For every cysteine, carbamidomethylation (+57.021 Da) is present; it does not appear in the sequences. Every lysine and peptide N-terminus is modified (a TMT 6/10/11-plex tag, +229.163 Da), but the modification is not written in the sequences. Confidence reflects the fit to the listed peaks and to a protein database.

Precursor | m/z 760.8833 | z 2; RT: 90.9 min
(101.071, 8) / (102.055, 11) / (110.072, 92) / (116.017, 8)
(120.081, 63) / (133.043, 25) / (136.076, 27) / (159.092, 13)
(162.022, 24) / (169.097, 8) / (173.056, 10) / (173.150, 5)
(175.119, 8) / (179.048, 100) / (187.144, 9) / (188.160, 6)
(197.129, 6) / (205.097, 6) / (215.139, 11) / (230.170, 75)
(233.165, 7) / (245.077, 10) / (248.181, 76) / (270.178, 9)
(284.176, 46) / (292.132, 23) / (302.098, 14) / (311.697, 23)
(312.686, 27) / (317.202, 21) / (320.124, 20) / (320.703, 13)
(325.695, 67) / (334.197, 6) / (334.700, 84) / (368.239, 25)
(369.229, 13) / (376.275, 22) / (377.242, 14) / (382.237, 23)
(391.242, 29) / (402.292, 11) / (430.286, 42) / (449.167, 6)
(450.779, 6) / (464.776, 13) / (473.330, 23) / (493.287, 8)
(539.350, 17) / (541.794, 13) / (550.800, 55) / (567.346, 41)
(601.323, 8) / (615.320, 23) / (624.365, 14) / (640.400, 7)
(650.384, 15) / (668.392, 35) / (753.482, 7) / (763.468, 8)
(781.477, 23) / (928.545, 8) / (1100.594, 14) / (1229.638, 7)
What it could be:
1. SLHTLFGDELC, probability 0.99
PTMs: only the fixed ones
Monoisotopic mass: 1519.7544 Da
Matched intensity: 60%
Cleavages seen: 10 of 10
Order taken from the database: none
Peaks accounted for:
(101.071, 8) none / (102.055, 11) immonium E / (110.072, 92) immonium H / (116.017, 8) none
(120.081, 63) immonium F / (133.043, 25) immonium C(cam) / (136.076, 27) none / (159.092, 13) none
(162.022, 24) none / (169.097, 8) none / (173.056, 10) int(GD) / (173.150, 5) none
(175.119, 8) none / (179.048, 100) y1 / (187.144, 9) int(TL-CO) / (188.160, 6) none
(197.129, 6) int(TL-H2O) / (205.097, 6) int(FG) / (215.139, 11) int(TL) / (230.170, 75) whole tag
(233.165, 7) none / (245.077, 10) int(DE) / (248.181, 76) none / (270.178, 9) none
(284.176, 46) none / (292.132, 23) y2 / (302.098, 14) int(GDE) / (311.697, 23) none
(312.686, 27) none / (317.202, 21) b1 / (320.124, 20) int(FGD) / (320.703, 13) none
(325.695, 67) none / (334.197, 6) none / (334.700, 84) none / (368.239, 25) none
(369.229, 13) none / (376.275, 22) none / (377.242, 14) none / (382.237, 23) b5-H2O++
(391.242, 29) b5++ / (402.292, 11) a2 / (430.286, 42) b2 / (449.167, 6) int(FGDE)
(450.779, 6) none / (464.776, 13) b6++ / (473.330, 23) none / (493.287, 8) b7++
(539.350, 17) a3 / (541.794, 13) b8-H2O++ / (550.800, 55) b8++ / (567.346, 41) b3
(601.323, 8) none / (615.320, 23) b9++ / (624.365, 14) none / (640.400, 7) a4
(650.384, 15) b4-H2O / (668.392, 35) b4 / (753.482, 7) a5 / (763.468, 8) b5-H2O
(781.477, 23) b5 / (928.545, 8) b6 / (1100.594, 14) b8 / (1229.638, 7) b9

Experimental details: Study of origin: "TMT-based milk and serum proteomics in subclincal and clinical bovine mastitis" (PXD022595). Origin (species): Bos taurus. Naturally occurring bovine mastitis was studied by quantifying milk and serum proteome changes in healthy cows, cows with subclinical mastitis and cows with clinical mastitis. Samples from individual cows were TMT sixplex labelled together with a pooled internal standard and analysed by shotgun LC-MS/MS; these runs are the serum sets. The sample: material: serum. Digestion of the proteins employed trypsin. Note that the instrument was Q Exactive.